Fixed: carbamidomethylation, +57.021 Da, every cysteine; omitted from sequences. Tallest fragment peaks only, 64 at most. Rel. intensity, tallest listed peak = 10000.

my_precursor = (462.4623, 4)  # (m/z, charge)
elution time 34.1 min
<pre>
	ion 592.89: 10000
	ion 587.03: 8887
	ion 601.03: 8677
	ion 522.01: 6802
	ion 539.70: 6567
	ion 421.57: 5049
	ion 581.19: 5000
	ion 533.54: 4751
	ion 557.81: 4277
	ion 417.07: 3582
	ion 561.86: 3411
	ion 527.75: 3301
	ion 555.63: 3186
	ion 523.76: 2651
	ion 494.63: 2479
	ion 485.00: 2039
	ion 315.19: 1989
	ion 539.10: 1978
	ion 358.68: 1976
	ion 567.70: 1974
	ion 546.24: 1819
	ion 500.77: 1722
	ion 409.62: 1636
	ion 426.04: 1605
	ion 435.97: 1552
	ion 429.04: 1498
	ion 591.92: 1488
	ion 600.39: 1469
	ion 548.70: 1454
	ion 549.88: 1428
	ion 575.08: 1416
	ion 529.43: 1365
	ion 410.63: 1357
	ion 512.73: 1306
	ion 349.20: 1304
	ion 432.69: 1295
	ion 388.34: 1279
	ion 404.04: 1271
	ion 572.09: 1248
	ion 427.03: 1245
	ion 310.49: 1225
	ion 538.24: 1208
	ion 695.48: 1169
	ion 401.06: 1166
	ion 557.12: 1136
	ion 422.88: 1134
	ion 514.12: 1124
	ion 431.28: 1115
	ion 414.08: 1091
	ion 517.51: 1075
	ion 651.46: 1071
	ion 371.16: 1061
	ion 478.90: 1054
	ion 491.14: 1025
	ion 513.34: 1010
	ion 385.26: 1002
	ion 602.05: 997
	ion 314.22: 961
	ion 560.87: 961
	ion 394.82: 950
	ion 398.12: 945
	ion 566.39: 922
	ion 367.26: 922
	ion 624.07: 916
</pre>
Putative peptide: ACRTGTSAMTRAPHSNE - confident, 99%
Modified residues: only the fixed ones | Elemental formula: C71H119N27O27S2 | Calculated monoisotopic mass: 1845.8210 Da | Error: -0.5 ppm | Bonds covered: 5 of 16 | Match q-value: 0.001 | Neutral mass: 1845.820 Da | Residues the ladder does not order: C2-G5, S7-A8, M9-H14, S15-E17
Assigned peaks: y3 (349.20), y9 2+ (522.01), b5 (546.24), y16 3+ (592.89), y11 2+ (601.03), y12 2+ (651.46)

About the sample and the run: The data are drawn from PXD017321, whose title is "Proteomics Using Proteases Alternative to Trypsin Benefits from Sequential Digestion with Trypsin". This sample is of Schizosaccharomyces pombe OY26 origin. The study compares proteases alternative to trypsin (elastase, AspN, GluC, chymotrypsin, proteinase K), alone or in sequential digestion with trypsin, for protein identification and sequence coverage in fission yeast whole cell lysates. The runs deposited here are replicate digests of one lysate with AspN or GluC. Recorded for this sample: strain: oy26; material: whole cell lysate; extract: in-gel digest with GluC. Proteins were subjected to digestion with Glu-C. Acquired on LTQ Orbitrap Elite with CID. Fragment m/z values are accurate only to about 0.5.